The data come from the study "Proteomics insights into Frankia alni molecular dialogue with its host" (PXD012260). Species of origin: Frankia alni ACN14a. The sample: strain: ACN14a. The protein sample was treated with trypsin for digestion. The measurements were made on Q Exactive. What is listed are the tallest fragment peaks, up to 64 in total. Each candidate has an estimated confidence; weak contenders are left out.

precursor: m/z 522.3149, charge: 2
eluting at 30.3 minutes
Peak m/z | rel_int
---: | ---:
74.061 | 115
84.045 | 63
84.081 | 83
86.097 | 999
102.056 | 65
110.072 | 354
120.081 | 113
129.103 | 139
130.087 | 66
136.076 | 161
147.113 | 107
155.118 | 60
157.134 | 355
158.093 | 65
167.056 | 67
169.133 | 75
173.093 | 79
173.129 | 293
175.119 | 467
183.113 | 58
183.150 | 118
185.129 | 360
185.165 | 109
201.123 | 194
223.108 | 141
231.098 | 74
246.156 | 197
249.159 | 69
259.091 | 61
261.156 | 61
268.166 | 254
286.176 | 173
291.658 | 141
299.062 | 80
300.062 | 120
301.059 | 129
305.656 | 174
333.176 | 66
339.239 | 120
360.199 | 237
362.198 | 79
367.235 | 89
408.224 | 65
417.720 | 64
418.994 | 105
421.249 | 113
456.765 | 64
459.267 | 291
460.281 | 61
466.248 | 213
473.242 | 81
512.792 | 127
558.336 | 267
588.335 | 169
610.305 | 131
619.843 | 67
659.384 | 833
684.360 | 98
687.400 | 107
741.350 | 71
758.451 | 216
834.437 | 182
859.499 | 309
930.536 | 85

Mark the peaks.
175.119 -> y1; 360.199 -> y3; 459.267 -> y4; 558.336 -> y5; 659.384 -> y6; 758.451 -> y7; 859.499 -> y8; 930.536 -> y9; 185.129 -> b2; 286.176 -> b3; 158.093 -> y1-17; 421.249 -> y8-18^2; 456.765 -> y9-18^2; 268.166 -> b3-18; 367.235 -> b4-18; 157.134 -> a2; 173.093 -> int(AT); 173.129 -> int(TV-28); 183.113 -> int(TV-18); 201.123 -> int(TV); 74.061 -> imm. T; 84.045 -> imm. Q-17; 86.097 -> imm. L/I

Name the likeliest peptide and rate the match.
LATVTVVGQR
Match probability: 99%

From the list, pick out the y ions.
y1, y3, y4, y5, y6, y7, y8 and y9.

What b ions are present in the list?
b2 and b3.

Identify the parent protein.
Nitroreductase domain-containing protein (FRAAL1586, Q0RQD4), residues 84 to 93.

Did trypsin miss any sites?
There are none.